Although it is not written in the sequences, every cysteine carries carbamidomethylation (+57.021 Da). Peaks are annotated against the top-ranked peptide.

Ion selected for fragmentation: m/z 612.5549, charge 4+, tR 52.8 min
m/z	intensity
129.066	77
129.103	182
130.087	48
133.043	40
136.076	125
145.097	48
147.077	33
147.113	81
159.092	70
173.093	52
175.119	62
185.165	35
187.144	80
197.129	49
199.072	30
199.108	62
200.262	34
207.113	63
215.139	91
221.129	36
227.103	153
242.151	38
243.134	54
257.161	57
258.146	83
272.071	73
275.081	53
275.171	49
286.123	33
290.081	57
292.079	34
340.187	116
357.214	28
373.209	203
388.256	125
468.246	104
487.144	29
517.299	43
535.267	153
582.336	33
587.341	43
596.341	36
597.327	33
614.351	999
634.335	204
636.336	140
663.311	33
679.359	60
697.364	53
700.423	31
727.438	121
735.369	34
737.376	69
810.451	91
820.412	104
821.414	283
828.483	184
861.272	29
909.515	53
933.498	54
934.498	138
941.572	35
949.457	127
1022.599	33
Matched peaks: 147.113 [y1 +K]; 373.209 [y3 +PE]; 587.341 [y5 +TL]; 700.423 [y6 +I]; 173.093 [b3 2+ +TDK]; 735.369 [b6 +NYI]; 129.103 [y1-H2O]; 130.087 [y1-NH3]; 258.146 [y2-H2O]; 199.072 [b2-H2O]; 136.076 [imm Y]
Putative peptide: TDKNYIKDDYNFTEITLPEK
Confidence in the match: good, 90%
Modified residues: none; Precursor mass error: +0.0 ppm; Share of listed intensity explained: 16%; Bonds covered: 6 of 19; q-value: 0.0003; Protein: Uncharacterized protein (TPHV1_360005, A0A0B7GXY8); Order not shown by the fragments: T1-K3, N4-I6, K7-E14, T16-L17, P18-E19
Likely interfering peptide: ECLWVSCIR, 2+, precursor 611.79. Ions: 175.119 [y1]; 290.081 [b2]; 535.267 [y4]; 634.335 [y5]; 820.412 [y6]; 933.498 [y7]

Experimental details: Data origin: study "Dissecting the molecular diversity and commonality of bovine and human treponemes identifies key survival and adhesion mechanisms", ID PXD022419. The sample: organism: Treponema phagedenis; material: cell pellet. Digestion was done with trypsin. The measurements were made on Q Exactive.